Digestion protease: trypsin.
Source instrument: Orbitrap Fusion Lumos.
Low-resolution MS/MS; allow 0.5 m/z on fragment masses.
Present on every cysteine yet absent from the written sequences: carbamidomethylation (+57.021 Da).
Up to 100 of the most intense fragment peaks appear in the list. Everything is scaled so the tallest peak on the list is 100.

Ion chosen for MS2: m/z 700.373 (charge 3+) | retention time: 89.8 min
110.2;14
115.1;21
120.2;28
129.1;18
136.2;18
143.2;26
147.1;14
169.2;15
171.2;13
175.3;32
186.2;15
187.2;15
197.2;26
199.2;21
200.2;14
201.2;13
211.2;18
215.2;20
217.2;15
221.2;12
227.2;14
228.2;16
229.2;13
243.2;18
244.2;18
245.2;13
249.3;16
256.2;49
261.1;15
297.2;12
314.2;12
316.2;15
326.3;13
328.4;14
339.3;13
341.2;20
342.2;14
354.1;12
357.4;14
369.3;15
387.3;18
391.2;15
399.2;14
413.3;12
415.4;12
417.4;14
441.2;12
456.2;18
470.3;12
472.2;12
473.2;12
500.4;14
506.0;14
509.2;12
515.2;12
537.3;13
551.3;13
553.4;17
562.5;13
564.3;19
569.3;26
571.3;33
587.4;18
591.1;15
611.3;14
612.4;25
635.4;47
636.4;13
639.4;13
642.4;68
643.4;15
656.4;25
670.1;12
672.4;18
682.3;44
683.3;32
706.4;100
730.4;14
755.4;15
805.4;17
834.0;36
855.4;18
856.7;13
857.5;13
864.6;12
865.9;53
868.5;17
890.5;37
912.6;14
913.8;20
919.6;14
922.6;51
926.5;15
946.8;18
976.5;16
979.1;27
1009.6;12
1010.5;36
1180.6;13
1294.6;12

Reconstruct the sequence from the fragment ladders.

The precursor has m/z 700.373 and charge 3+, which gives a neutral mass of 2098.097 Da.

y ions, from the C-terminus, starting at water plus a proton (19.018):
y1 175.3: +156.3 = R
y3 417.4: +242.1 = possibly E + L/I, or K/Q + N
y4 564.3: +146.9 = tentatively F, or M(+15.99)
y5 635.4: +71.1 = A
y6 706.4: +71.0 = A
y7 805.4: +99.0 = V
y8 919.6: +114.2 = N
y9 976.5: +56.9 = G
How far from the last y ion to MH+? 1122.6 = a stretch that the mass alone does not identify

b fragments, read from the N-terminus, starting with one proton (1.007):
b2 143.2: +142.2 = tentatively A + A
b3 256.2: +113.0 = L/I
b4 369.3: +113.1 = L/I
b5 456.2: +86.9 = S
b6 612.4: +156.2 = R
b? 1010.5: +398.1 = a stretch that the mass alone does not identify
b? 1180.6: +170.1 = possibly A + V, or G + L/I

Across the two ladders, b 1010.5 to the complement of y 976.5: 113.1 = L/I

The steps fix <gap 142.2>LLSR<gap 398.1>LGNVAA<gap 146.9><gap 242.1>R, where a mass stands for residues that they leave open. Read L as L or I.

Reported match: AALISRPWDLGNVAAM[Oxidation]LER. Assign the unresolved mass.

Gap 142.2 -> AA (142.074)
Gap 398.1 -> PWD (398.159)
Gap 146.9 -> M[Oxidation] (147.035)
Gap 242.1 -> LE (242.127)
The peptide's calculated mass is 2098.099 Da.

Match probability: 99%
Fragment matches:
a2 115.1
b2 143.2
y1 175.3
a3 228.2
b3 256.2
b4 369.3
y3 417.4
b5 456.2
b9++ 506.0
b10++ 562.5
y4 564.3
b11++ 591.1
b6 612.4
y5 635.4
y5 isotope 636.4
y6 706.4
y7 805.4
y15++ 865.9
y8 919.6
y16++ 922.6
y9 976.5
y17++ 979.1
b9 1010.5
b11 1180.6